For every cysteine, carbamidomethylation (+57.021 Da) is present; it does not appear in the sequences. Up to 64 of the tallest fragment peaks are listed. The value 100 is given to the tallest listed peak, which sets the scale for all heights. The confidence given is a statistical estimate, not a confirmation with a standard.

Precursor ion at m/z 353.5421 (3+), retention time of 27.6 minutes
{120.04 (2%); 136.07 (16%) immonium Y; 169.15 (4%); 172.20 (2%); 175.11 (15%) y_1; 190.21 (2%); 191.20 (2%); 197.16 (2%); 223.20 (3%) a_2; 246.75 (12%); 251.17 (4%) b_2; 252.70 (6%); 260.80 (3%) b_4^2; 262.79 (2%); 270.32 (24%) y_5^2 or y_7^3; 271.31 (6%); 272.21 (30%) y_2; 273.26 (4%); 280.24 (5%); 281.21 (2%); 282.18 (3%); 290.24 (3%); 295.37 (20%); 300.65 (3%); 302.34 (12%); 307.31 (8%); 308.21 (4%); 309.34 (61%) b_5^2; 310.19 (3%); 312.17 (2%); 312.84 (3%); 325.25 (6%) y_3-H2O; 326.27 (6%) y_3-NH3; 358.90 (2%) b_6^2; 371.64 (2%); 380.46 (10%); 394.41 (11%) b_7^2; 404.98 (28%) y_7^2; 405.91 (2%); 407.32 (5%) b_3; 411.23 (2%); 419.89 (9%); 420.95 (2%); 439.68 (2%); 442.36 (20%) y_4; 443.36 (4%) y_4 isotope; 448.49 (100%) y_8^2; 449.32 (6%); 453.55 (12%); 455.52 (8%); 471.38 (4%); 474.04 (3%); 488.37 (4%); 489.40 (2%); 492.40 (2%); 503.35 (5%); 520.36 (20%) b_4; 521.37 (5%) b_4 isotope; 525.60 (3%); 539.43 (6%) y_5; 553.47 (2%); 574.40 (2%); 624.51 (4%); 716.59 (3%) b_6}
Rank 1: YSRLPVAPR (99%)
Error: +1.1 ppm
Intensity explained: 65%
Bond coverage: 8 of 8
Residues whose order the peaks leave open: none

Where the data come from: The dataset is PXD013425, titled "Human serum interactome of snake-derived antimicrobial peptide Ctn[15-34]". Sample from Homo sapiens. For digestion, trypsin was used. Acquired on LTQ Orbitrap Velos with CID. MS2 resolution: low (0.5 m/z tolerance).